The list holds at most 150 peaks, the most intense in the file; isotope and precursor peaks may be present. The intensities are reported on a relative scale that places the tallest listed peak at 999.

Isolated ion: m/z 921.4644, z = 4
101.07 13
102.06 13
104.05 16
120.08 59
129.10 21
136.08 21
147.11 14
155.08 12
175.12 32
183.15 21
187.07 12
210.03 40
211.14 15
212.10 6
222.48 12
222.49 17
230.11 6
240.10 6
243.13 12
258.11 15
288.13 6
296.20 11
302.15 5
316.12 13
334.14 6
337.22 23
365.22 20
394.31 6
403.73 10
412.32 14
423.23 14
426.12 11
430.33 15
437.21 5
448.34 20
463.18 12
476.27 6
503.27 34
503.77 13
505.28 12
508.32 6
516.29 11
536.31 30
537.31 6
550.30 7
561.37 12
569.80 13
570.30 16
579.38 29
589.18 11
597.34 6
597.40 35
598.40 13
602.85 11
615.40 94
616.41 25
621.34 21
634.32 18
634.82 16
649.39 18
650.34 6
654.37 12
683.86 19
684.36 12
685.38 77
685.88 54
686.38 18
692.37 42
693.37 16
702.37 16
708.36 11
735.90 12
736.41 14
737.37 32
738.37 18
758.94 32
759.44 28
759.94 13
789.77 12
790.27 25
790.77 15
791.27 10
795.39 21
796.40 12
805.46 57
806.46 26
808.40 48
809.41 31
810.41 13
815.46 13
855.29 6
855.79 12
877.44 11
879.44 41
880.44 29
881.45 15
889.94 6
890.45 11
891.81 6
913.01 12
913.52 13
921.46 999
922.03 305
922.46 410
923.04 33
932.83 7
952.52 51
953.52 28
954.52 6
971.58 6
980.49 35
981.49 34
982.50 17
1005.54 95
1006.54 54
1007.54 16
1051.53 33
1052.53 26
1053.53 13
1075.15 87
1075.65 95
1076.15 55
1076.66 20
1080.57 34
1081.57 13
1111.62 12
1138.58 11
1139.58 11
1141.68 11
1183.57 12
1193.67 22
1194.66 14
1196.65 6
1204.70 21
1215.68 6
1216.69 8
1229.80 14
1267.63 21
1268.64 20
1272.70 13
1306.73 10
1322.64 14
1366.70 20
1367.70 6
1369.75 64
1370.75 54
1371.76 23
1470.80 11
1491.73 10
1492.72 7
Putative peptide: HEAVLAALFGEEVLEEMSEQTPGPLPLSYEQIR
Confidence: 0.99
Modifications: none; Theoretical neutral mass: 3681.8236 Da; Error: +1.3 ppm; Cleavages seen: 18 of 32; Source protein: Multimerin-2 (MMRN2, Q9H8L6); Location: 606-638; Protein's organism: Homo sapiens; Precursor neutral mass: 3681.828 Da
Annotation:
175.12 → y1
708.36 → y5
795.39 → y6
1005.54 → y8
503.27 → y8++
1215.68 → y10
1272.70 → y11
1369.75 → y12
685.38 → y12++
1470.80 → y13
735.90 → y13++
437.21 → b4
550.30 → b5
621.34 → b6
692.37 → b7
805.46 → b8
952.52 → b9
505.28 → b10++
1138.58 → b11
569.80 → b11++
1267.63 → b12
634.32 → b12++
1366.70 → b13
683.86 → b13++
316.12 → GEE internal
334.14 → FGE internal
365.22 → PGPL internal
463.18 → FGEE internal
508.32 → PLPLS internal
101.07 → imm(Q)
102.06 → imm(E)
104.05 → imm(M)
120.08 → imm(F)
136.08 → imm(Y)
503.77 → y8++ iso1
570.30 → b11++ iso1
634.82 → b12++ iso1
684.36 → b13++ iso1
685.88 → y12++ iso1
686.38 → y12++ iso2
693.37 → b7 iso1
736.41 → y13++ iso1
796.40 → y6 iso1
806.46 → b8 iso1
953.52 → b9 iso1
954.52 → b9 iso2
1006.54 → y8 iso1
1007.54 → y8 iso2
1139.58 → b11 iso1
1268.64 → b12 iso1
1367.70 → b13 iso1
1370.75 → y12 iso1
1371.76 → y12 iso2

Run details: Organism of origin: Homo sapiens. Sample details: material: kidney tissue; method: LC-MS/MS, Q Exactive HF. Proteins were proteolysed with trypsin. Frag. method: HCD.